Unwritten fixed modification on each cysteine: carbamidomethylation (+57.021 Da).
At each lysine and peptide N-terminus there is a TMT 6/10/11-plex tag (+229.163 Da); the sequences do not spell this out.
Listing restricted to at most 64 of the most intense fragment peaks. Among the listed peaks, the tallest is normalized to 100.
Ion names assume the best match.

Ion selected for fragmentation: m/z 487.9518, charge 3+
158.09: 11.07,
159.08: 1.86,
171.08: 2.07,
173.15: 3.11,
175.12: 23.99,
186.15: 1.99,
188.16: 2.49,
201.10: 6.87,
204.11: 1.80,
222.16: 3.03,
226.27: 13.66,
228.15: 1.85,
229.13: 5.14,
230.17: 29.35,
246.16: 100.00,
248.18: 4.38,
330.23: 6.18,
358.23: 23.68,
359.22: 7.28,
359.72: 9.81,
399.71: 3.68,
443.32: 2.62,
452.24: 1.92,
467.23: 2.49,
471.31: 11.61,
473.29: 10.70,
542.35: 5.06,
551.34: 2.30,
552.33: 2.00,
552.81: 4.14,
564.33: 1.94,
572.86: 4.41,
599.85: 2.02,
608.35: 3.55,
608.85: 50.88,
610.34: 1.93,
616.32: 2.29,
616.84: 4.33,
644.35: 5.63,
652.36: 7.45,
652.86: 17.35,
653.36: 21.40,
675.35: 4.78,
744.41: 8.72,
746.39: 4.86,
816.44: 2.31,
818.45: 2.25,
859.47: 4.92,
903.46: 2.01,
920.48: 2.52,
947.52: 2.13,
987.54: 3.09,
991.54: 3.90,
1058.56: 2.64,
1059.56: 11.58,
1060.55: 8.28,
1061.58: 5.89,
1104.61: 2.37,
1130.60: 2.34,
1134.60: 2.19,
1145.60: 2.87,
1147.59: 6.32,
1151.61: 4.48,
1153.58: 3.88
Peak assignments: 175.12 is y1 +R, 246.16 is y2 +A, 359.72 is y4(2+) +KD, 991.54 is y7 +ASD, 1104.61 is y8 +I, 552.81 is y8(2+), 358.23 is b1 +Q, 471.31 is b2 +I, 542.35 is b3 +A, 744.41 is b5 +SD, 551.34 is b6(2+) +K, 608.85 is b7(2+) +D, 158.09 is y1-NH3, 228.15 is y2-H2O, 229.13 is y2-NH3, 816.44 is y5-NH3, 903.46 is y6-NH3, 452.24 is y6-NH3(2+), 599.85 is b7-H2O(2+), 330.23 is a1, 443.32 is a2, 159.08 is int. AS, 473.29 is int. DK, 675.35 is int. SDKD, 230.17 is intact tag
Potential peptides:
1. QIASDKDAR (0.99)
PTMs: only the fixed ones | Calculated monoisotopic mass: 1460.8353 Da | Error: -1.2 ppm | Explained intensity: 63% | Bonds covered: 7 of 8 | Source protein: Nuclear receptor corepressor 1 (NCOR1, O75376) | Position in protein: 1940-1948 | Protein's organism: Homo sapiens

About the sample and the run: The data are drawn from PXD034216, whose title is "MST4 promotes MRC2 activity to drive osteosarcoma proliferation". Sample source (organism): Homo sapiens. Sample conditions: strain: SaOS-2; material: osteosarcoma cells; tmt mix: MST4 overexpression and empty vector control, three replicates each. Digestion: trypsin. Measured on Orbitrap Fusion (HCD).